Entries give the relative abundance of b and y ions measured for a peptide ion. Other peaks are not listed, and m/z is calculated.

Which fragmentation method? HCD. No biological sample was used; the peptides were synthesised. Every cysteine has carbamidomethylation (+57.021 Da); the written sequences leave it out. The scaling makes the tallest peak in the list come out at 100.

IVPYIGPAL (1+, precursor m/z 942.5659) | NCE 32
203.1390	2	y2
213.1598	12	b2
300.1918	63	y3
310.2125	11	b3
357.2133	65	y4
470.2973	44	y5
473.2758	18	b4
586.3599	8	b5
633.3607	6	y6
643.3813	8	b6
730.4134	100	y7
829.4818	3	y8

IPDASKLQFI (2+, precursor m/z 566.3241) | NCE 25
132.1019	8	y1
211.1441	6	b2
326.1711	3	b3
397.2082	2	b4
407.2289	3	y3
484.2402	2	b5
500.7767	39	b9++
509.7820	100	y9++
612.3351	2	b6
648.4079	2	y5
735.4399	3	y6
806.4771	4	y7
921.5040	14	y8
1000.5462	7	b9
1018.5568	14	y9

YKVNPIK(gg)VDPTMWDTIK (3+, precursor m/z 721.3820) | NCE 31
147.1128	13	y1
260.1969	4	y2
292.1656	26	b2
361.2445	9	y3
391.2340	14	b3
476.2715	10	y4
479.2794	12	b7++
496.2495	45	y8++
505.2769	25	b4
528.8137	4	b8++
553.7630	3	y9++
586.3271	11	b9++
602.3297	6	b5
662.3508	22	y5
715.4138	22	b6
724.3661	9	y11++
793.3913	26	y6
829.4346	27	y13++
886.4560	5	y14++
894.4390	20	y7
957.5516	10	b7
991.4918	100	y8
1056.6200	6	b8
1106.5187	35	y9
1171.6470	16	b9
1205.5870	18	y10
1447.7250	4	y11

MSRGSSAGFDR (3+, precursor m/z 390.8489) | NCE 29
175.1190	30	y1
219.1108	7	y3++
247.6215	5	y4++
260.1208	4	b5++
283.1401	1	y5++
290.1459	30	y2
303.6368	2	b6++
437.2143	30	y3
494.2358	100	y4
519.2344	12	b5
565.2729	21	y5
606.2664	19	b6
652.3049	7	y6
677.3035	4	b7
734.3250	2	b8

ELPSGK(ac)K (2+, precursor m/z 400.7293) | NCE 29
147.1128	19	y1
243.1339	11	b2
279.6659	100	y5++
317.2183	11	y2
374.2398	16	y3
461.2718	44	y4
558.3246	60	y5

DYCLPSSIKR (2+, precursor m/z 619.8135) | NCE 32
175.1190	8	y1
279.0975	9	b2
303.2139	2	y2
344.2110	6	y6++
400.7531	2	y7++
439.1282	31	b3
480.7684	5	y8++
503.3300	2	y4
552.2123	1	b4
562.3000	3	y9++
590.3621	4	y5
687.4148	100	y6
800.4988	18	y7
960.5295	11	y8

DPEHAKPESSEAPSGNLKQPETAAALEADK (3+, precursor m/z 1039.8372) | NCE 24
147.1128	13	y1
262.1397	9	y2
333.1768	13	y3
462.2195	9	y4
479.1885	17	b4
550.2256	39	b5
639.7835	9	b12++
678.3206	43	b6
742.9014	9	y14++
817.3581	13	b16++
873.9001	26	b17++
889.4625	9	y9
920.4760	35	y18++
937.9476	43	b18++
955.9945	22	y19++
1115.0245	9	b21++
1115.5579	100	y11
1207.5226	9	b11
1220.5956	100	y24++
1243.6165	30	y12
1272.1040	9	b25++
1278.5597	26	b12
1284.6431	26	y25++
1320.1616	13	y26++
1371.7114	9	y13
1393.1674	9	b27++

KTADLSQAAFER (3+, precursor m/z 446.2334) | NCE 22
175.1190	6	y1
226.1186	6	y3++
261.6372	10	y4++
297.1557	7	y5++
301.1870	1	b3
304.1616	14	y2
308.6687	9	b6++
361.1850	5	y6++
372.6980	7	b7++
404.7010	3	y7++
408.2165	16	b8++
416.2140	16	b4
443.7351	3	b9++
451.2299	70	y3
522.2671	91	y4
529.2980	47	b5
593.3042	100	y5
616.3301	21	b6
721.3628	14	y6
744.3887	32	b7
808.3948	2	y7
815.4258	14	b8
886.4629	3	b9

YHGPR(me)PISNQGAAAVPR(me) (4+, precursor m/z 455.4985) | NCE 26
189.1346	6	y1
193.1315	3	y3++
264.1686	6	y5++
286.1874	41	y2
301.1295	19	b2
346.1823	4	b9+++
358.1510	2	b3
385.2558	31	y3
388.8685	13	b10+++
407.8756	17	b11+++
418.2323	10	b7++
431.5547	2	b12+++
455.2337	12	b13+++
456.2929	66	y4
461.7483	8	b8++
518.7698	42	b9++
527.3300	64	y5
582.7991	15	b10++
598.3671	16	y6
611.3098	100	b11++
625.3205	3	b5
646.8284	49	b12++
655.3886	13	y7
682.3469	19	b13++
717.8655	7	b14++
835.4573	2	b7
922.4894	3	b8
1036.5323	2	b9

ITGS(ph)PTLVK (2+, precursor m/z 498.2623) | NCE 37
147.1128	57	y1
215.1390	40	b2
246.1812	19	y2
359.2653	23	y3
460.3130	11	y4
557.3657	100	y5
781.3856	5	y7
882.4332	24	y8

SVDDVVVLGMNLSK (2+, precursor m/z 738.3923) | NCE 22
147.1128	11	y1
187.1077	15	b2
234.1448	11	y2
302.1347	9	b3
347.2289	4	y3
417.1616	22	b4
461.2718	13	y4
516.2300	36	b5
592.3123	13	y5
615.2985	31	b6
649.3338	100	y6
714.3668	22	b7
762.4178	55	y7
827.4509	14	b8
861.4863	65	y8
884.4724	5	b9
960.5547	76	y9
1015.5129	2	b10
1059.6230	6	y10
1129.5558	1	b11
1174.6500	6	y11
1242.6399	4	b12
1289.6770	20	y12
1329.6719	5	b13